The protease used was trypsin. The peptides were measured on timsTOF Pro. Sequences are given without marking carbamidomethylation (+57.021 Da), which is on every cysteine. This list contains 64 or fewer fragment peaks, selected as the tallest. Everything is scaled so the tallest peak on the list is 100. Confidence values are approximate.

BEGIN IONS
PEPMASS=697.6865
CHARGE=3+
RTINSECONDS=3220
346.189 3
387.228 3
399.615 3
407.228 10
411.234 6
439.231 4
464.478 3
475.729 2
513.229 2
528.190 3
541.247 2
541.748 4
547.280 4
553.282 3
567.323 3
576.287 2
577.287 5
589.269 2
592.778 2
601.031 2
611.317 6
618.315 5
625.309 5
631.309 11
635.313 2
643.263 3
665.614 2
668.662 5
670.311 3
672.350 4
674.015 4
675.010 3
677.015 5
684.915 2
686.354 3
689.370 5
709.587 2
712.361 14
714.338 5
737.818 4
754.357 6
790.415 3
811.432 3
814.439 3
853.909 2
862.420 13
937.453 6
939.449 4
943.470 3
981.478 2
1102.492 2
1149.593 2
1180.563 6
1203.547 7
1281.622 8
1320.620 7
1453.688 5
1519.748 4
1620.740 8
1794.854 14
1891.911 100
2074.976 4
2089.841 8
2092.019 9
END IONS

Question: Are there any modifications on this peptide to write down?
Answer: No reportable modification.

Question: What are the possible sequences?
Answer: {"AKPAGNVHLTCMVTGFYPK": 0.99}

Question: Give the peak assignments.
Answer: 407.228: y3+, 611.317: y5+, 712.361: y6+, 811.432: y7+, 1102.492: y9+, 1203.547: y10+, 1453.688: y12+, 862.420: y15++, 1794.854: y16+, 1891.911: y17+, 631.309: y17+++, 1149.593: b11+, 853.909: y15-NH3++, 937.453: y17-H2O++, 1519.748: b15-H2O+, 439.231: internal PAGNV, 576.287: internal PAGNVH